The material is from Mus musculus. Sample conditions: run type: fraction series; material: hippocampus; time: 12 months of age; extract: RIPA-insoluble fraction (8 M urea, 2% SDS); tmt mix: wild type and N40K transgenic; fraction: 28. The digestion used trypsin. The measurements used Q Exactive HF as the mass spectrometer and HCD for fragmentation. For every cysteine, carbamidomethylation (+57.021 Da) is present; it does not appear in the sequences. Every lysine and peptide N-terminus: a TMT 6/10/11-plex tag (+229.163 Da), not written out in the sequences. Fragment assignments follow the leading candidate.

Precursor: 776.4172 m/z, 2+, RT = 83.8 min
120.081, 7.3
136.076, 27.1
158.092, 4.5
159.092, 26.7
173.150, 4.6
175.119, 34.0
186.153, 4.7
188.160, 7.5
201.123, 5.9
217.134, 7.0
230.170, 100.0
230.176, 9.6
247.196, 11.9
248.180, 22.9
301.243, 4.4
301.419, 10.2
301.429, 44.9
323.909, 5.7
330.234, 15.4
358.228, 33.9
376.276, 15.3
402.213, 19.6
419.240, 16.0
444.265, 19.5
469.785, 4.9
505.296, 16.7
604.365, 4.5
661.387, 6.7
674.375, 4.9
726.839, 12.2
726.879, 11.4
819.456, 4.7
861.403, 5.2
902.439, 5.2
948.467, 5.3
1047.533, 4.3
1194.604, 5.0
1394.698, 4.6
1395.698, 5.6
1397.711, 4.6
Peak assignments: {"y1 +R": 175.119, "y3 +PF": 419.240, "y8": 948.467, "y9 +V": 1047.533, "y10 +F": 1194.604, "b1 +Q": 358.228, "b2 +F": 505.296, "b3 +V": 604.365, "b4 +G": 661.387, "b6 +AS": 819.456, "y1-NH3": 158.092, "y3-NH3": 402.213, "a1": 330.234, "immonium F": 120.081, "immonium W": 159.092, "whole tag": 230.170}
Rank 1: QFVGASQWPFR, probability 99%
Calculated monoisotopic mass: 1550.8197 Da
Bonds covered: 7 of 10
Protein match: Transcription factor Gibbin (Ahdc1, Q6PAL7)
Protein's organism: Mus musculus
Measured neutral mass: 1550.820 Da
Order not shown by the fragments: A5-S6, Q7-W8, P9-F10